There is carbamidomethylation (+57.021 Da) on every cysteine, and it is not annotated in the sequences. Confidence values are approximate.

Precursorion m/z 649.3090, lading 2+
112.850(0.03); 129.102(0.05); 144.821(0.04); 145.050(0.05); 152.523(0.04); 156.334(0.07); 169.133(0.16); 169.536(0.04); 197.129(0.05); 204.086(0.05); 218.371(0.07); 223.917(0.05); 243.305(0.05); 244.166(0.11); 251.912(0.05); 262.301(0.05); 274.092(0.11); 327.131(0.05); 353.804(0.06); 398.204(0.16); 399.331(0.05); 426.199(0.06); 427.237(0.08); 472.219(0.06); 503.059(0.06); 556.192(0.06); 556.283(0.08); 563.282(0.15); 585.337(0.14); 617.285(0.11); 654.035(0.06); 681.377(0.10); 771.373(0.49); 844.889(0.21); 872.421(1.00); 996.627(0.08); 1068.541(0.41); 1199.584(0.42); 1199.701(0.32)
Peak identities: 427.24 is y(4); 556.28 is y(5) +E; 771.37 is y(7) +SQ; 872.42 is y(8) +T; 1068.54 is y(10) +PV; 563.28 is y(11)^2 +G; 327.13 is b(4); 426.20 is b(5) +V; 398.20 is a(5); 169.13 is int(PV-CO); 197.13 is int(PV)
Potential peptides:
  DGGPVTSQESGQK[+8.0142] | 99%
Elemental formula: C45[13C]6H84N14[15N]2O23; Calculated mass: 1296.6037 Da; Error: -0.2 ppm; Explained intensity: 51%; Bond coverage: 7 of 12

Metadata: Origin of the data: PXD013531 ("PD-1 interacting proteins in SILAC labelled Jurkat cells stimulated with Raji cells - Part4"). The sample originates from Homo sapiens. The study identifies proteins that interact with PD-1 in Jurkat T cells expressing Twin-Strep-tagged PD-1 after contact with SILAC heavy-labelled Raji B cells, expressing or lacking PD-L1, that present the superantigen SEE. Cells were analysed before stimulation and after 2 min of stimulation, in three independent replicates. Recorded for this sample: strain: Jurkat T cells with heavy-labelled Raji B cells; material: PD-1-OST affinity-purified complexes from cell lysate; extract: Strep-Tactin affinity purification. Proteins were cut into peptides with trypsin. Run on Orbitrap Fusion Lumos. Where isotope peaks gave a fragment's charge, it was converted to its singly charged m/z.